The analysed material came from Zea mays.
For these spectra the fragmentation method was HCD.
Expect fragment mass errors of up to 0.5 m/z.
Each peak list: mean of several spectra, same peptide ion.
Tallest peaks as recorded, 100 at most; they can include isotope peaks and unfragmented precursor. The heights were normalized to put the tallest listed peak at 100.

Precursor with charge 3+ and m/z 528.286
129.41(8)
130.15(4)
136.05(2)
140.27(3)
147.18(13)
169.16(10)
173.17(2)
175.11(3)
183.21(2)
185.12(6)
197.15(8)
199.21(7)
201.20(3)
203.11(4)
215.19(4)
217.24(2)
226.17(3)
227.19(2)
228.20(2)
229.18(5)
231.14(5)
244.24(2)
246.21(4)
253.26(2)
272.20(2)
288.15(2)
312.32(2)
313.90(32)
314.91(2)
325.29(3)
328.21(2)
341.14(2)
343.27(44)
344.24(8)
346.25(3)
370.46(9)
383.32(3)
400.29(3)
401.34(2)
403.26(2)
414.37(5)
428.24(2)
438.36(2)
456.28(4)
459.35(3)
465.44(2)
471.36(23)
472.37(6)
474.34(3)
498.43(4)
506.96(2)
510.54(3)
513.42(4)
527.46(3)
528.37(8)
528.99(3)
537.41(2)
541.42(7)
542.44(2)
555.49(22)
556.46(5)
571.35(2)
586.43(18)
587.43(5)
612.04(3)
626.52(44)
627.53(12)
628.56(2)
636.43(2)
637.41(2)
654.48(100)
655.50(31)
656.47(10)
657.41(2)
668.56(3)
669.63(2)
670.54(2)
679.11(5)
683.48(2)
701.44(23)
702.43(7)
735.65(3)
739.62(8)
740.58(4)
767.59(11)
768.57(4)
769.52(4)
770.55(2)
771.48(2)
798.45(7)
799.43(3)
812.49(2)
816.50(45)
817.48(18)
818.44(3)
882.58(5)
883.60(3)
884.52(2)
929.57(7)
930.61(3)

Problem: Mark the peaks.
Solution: y1-NH3 (130.15) | y1 (147.18) | y2 (246.21) | y3-H2O (325.29) | y3 (343.27) | b3 (383.32) | y4 (414.37) | y5 (471.36) | y5 13C (472.37) | b4 (498.43) | b5 (555.49) | b5 13C (556.46) | y6 (586.43) | y6 13C (587.43) | a6 (626.52) | b6 (654.48) | b6 13C (655.50) | y7 (701.44) | y7 13C (702.43) | b7 (767.59) | b7 13C (768.57) | y8 (816.50) | y8 13C (817.48) | b8 (882.58) | b8 13C (883.60) | y9 (929.57) | y9 13C (930.61)

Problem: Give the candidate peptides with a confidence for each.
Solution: LIRDGVIDDDGAPVK (confident)